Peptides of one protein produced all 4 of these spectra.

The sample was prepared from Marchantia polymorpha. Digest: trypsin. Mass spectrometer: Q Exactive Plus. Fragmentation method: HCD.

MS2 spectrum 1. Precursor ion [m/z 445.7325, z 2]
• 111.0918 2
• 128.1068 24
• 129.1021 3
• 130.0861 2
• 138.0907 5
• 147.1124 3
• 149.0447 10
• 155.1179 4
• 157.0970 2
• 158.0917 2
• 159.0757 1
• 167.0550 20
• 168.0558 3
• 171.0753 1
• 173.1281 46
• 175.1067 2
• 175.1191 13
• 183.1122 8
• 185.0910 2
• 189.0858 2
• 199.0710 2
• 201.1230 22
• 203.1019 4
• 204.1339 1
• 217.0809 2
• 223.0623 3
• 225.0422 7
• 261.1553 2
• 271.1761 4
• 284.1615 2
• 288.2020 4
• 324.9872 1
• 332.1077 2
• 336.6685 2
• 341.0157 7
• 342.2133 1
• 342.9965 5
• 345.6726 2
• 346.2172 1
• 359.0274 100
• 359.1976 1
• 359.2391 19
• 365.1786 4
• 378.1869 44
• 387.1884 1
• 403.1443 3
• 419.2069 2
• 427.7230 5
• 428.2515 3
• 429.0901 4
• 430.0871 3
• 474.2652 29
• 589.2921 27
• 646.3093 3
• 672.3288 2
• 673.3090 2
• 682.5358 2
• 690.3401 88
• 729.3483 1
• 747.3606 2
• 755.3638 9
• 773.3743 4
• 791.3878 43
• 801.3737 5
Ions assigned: 690.3401 (y6), 173.1281 (a2), 791.3878 (y7), 474.2652 (y4), 589.2921 (y5), 201.1230 (b2), 359.2391 (y3), 175.1191 (y1), 183.1122 (b2-H2O), 288.2020 (y2), 271.1761 (y2-NH3), 773.3743 (y7-H2O), 203.1019 (internal TT), 403.1443 (internal TDDA), 217.0809 (internal TD), 175.1067 (internal TT-CO), 672.3288 (y6-H2O), 158.0917 (y1-NH3), 332.1077 (internal TDD), 185.0910 (internal TT-H2O), 336.6685 (y6-H2O(2+)), 284.1615 (b3-H2O), 199.0710 (internal TD-H2O), 673.3090 (y6-NH3), 189.0858 (internal TD-CO), 345.6726 (y6(2+)), 342.2133 (y3-NH3), 387.1884 (y7-H2O(2+))
Leading candidate: VTTDDALR
Posterior probability: 99%

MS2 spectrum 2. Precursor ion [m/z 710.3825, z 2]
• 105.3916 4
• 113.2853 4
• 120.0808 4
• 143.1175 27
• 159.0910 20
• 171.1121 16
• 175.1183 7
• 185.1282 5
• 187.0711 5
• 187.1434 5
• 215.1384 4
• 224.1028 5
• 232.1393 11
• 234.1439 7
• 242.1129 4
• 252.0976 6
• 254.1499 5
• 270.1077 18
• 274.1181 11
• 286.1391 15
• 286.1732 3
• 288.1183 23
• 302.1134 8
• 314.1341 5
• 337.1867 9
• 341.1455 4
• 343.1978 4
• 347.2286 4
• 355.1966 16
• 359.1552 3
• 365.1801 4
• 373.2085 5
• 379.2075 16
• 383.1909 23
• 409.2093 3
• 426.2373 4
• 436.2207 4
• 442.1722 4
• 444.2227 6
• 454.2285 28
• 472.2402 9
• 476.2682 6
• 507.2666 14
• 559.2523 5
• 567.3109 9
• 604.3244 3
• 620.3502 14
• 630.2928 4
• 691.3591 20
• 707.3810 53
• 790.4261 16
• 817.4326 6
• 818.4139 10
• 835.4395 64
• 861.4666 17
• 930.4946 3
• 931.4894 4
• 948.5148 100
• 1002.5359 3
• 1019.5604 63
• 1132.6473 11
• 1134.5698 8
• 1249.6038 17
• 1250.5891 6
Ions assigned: 948.5148 (y8), 835.4395 (y7), 1019.5604 (y9), 707.3810 (y6), 454.2285 (b5-H2O), 383.1909 (b4-H2O), 288.1183 (b3), 270.1077 (b3-H2O), 379.2075 (y3), 507.2666 (y4), 620.3502 (y5), 232.1393 (y2), 1132.6473 (y10), 818.4139 (y7-NH3), 567.3109 (b6-H2O), 472.2402 (b5), 175.1183 (y1), 817.4326 (y7-H2O), 185.1282 (internal LA), 187.0711 (b2), 187.1434 (internal TL-CO), 931.4894 (y8-NH3), 215.1384 (internal TL), 120.0808 (F immonium), 343.1978 (internal GTLA), 286.1732 (internal TLA), 1002.5359 (y9-NH3)
Leading candidate: EGTLALQSLQFGR
Posterior probability: 99%
Further peaks fit a co-eluting peptide: AVDWSAVSQELSK [z=2] - 171.1121 (b2), 234.1439 (y2), 286.1391 (b3), 347.2286 (y3), 476.2682 (y4), 559.2523 (b5), 604.3244 (y5), 691.3591 (y6), 790.4261 (y7), 861.4666 (y8), 1134.5698 (y10), 1249.6038 (y11)

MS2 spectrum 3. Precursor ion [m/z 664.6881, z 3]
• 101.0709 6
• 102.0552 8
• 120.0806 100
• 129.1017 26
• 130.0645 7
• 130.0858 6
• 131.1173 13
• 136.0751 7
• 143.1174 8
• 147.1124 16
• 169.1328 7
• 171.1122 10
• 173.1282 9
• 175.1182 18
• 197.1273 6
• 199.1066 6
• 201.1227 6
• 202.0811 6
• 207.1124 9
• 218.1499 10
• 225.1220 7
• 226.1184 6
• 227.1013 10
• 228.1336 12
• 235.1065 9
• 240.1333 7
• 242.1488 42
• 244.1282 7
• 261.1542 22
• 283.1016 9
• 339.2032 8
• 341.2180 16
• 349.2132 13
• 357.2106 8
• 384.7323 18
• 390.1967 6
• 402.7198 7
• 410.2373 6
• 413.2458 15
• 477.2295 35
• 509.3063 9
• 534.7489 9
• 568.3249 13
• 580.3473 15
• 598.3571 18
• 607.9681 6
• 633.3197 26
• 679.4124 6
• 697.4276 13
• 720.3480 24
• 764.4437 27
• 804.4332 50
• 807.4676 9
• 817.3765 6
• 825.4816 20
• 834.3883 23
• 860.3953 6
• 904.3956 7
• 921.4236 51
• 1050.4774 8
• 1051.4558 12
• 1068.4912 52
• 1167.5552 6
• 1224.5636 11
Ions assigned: 120.0806 (F immonium), 1068.4912 (y10), 921.4236 (y9), 242.1488 (b2), 477.2295 (y4), 129.1017 (y1-H2O), 633.3197 (y6), 720.3480 (y7), 834.3883 (y8), 261.1542 (y2), 825.4816 (b9), 598.3571 (b6), 341.2180 (b3), 147.1124 (y1), 580.3473 (b6-H2O), 697.4276 (b7), 228.1336 (internal QV), 1051.4558 (y10-NH3), 1224.5636 (y12), 171.1122 (internal VA), 207.1124 (internal FS-CO), 235.1065 (internal FS), 807.4676 (b9-H2O), 534.7489 (y10(2+)), 357.2106 (internal VASV), 143.1174 (internal VA-CO), 102.0552 (E immonium), 1050.4774 (y10-H2O), 225.1220 (b2-NH3), 904.3956 (y9-NH3), 244.1282 (y2-NH3), 202.0811 (internal SN), 1167.5552 (y11), 101.0709 (Q immonium), 390.1967 (y3), 130.0858 (y1-NH3), 679.4124 (b7-H2O), 817.3765 (y8-NH3)
Leading candidate: IQVASVVAGVFSNSGVSENK
Posterior probability: 99%

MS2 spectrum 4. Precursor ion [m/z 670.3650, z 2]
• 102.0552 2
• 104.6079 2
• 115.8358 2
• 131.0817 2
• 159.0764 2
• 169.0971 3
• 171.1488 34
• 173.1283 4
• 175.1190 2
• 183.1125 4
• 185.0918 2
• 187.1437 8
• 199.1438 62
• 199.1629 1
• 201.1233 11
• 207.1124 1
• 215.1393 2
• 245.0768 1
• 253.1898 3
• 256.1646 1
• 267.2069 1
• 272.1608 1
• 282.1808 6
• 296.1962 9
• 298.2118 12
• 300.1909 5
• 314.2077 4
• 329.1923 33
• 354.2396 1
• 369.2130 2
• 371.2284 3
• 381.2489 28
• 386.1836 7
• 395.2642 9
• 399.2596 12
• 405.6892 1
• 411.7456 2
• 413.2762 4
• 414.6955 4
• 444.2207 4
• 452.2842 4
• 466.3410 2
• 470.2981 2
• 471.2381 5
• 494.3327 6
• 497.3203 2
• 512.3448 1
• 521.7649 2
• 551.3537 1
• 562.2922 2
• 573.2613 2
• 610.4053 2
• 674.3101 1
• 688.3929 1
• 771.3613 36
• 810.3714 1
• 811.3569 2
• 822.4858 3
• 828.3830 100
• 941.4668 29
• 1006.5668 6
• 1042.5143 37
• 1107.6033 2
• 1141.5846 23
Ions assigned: 828.3830 (y8), 199.1438 (b2), 1042.5143 (y10), 771.3613 (y7), 171.1488 (a2), 329.1923 (y3), 941.4668 (y9), 381.2489 (b4-H2O), 1141.5846 (y11), 399.2596 (b4), 298.2118 (b3), 201.1233 (internal VT), 296.1962 (internal VTI-H2O), 187.1437 (internal TI-CO), 386.1836 (y7(2+)), 494.3327 (b5-H2O), 282.1808 (internal VVT-H2O), 300.1909 (internal VVT), 471.2381 (y9(2+)), 173.1283 (internal VT-CO), 414.6955 (y8(2+)), 183.1125 (internal VT-H2O), 413.2762 (internal VVTI), 314.2077 (internal VTI), 444.2207 (y4), 371.2284 (internal VTIG), 562.2922 (y11-H2O(2+)), 215.1393 (internal TI), 811.3569 (y8-NH3), 369.2130 (internal TIGP), 175.1190 (y1), 521.7649 (y10(2+)), 573.2613 (y5), 102.0552 (E immonium), 245.0768 (internal ED), 674.3101 (y6), 405.6892 (y8-H2O(2+)), 810.3714 (y8-H2O), 551.3537 (b6-H2O), 272.1608 (internal TIG), 512.3448 (b5)
Leading candidate: VVVTIGPTEDGPR
Posterior probability: 99%

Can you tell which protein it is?
NAD(P)-binding domain-containing protein (AXG93_960s1210, A0A176VIE5).

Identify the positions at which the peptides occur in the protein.
EGTLALQSLQFGR (170-182), VVVTIGPTEDGPR (269-281), VTTDDALR (284-291), IQVASVVAGVFSNSGVSENK (393-412).

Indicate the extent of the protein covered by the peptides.
The peptides cover 54 of the 630 residues, i.e. 9%.